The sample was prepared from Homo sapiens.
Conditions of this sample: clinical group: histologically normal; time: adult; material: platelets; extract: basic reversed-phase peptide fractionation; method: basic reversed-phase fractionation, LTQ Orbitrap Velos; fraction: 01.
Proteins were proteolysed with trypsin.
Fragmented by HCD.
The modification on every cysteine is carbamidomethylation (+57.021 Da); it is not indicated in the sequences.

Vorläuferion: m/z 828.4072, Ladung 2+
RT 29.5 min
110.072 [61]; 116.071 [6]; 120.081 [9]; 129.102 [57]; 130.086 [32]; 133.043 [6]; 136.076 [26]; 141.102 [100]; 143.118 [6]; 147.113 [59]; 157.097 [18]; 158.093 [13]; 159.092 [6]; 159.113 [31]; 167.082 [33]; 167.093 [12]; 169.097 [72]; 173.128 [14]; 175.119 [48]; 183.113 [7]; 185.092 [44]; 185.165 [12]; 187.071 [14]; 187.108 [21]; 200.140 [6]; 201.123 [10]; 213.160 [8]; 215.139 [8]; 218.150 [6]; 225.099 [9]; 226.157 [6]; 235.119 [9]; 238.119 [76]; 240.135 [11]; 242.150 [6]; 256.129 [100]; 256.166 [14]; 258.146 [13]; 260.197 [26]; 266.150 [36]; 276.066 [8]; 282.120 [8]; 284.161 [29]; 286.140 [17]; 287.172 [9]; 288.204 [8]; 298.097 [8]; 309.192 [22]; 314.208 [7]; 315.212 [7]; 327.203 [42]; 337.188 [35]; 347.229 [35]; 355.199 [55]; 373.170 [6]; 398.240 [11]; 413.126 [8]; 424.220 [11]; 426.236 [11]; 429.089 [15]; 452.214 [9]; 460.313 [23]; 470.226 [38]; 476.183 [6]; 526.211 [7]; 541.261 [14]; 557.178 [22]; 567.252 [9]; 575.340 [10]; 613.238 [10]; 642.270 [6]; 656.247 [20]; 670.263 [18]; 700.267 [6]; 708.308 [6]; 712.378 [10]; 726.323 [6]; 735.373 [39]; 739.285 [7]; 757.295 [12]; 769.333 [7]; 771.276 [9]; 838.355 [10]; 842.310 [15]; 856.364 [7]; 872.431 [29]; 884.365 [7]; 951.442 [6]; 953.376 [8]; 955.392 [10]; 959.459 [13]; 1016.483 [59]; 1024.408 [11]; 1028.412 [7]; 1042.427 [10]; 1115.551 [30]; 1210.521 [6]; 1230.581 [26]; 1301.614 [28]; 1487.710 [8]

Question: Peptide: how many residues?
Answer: It contains 16 residues.

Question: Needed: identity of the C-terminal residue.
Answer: Residue: lysine (K).

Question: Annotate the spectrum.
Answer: 147.113 -> y1 +K, 260.197 -> y2 +L, 347.229 -> y3 +S, 460.313 -> y4 +L, 575.340 -> y5 +D, 735.373 -> y6 +C, 872.431 -> y7 +H, 959.459 -> y8 +S, 1016.483 -> y9 +G, 1115.551 -> y10 +V, 1230.581 -> y11 +N(+0.98), 1301.614 -> y12 +A, 1487.710 -> y14 +SV, 169.097 -> b2 +AP, 256.129 -> b3 +S, 355.199 -> b4 +V, 426.236 -> b5 +A, 541.261 -> b6 +N(+0.98), 129.102 -> y1-H2O, 130.086 -> y1-NH3, 238.119 -> b3-H2O, 337.188 -> b4-H2O, 141.102 -> a2, 327.203 -> a4, 398.240 -> a5, 157.097 -> int. VG, 159.113 -> int. SV-CO, 167.082 -> int. PS-H2O, 173.128 -> int. LS-CO, 183.113 -> int. LS-H2O, 185.092 -> int. PS, 187.071 -> int. AN(+0.98), 187.108 -> int. SV, 201.123 -> int. LS, 225.099 -> int. SH, 240.135 -> int. SVA-H2O, 258.146 -> int. SVA, 266.150 -> int. PSV-H2O, 276.066 -> int. CD, 282.120 -> int. GSH, 284.161 -> int. PSV, 286.140 -> int. VAN(+0.98), 298.097 -> int. HC, 314.208 -> int. LSL, 373.170 -> int. SVAN(+0.98), 413.126 -> int. HCD, 470.226 -> int. PSVAN(+0.98), 476.183 -> int. CDLS, 526.211 -> int. HCDL, 110.072 -> immonium H, 133.043 -> immonium C(cam)

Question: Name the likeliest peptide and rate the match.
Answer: APSVAN(+0.98)VGSHCDLSLK, probability 99%

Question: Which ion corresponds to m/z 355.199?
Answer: m/z 355.199, ion b4, the first 4 residues (APSV), charge 1+.

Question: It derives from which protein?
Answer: Filamin-A (FLNA, P21333), residues 2150 to 2165.

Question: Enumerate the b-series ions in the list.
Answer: b2, b3, b4, b5 and b6.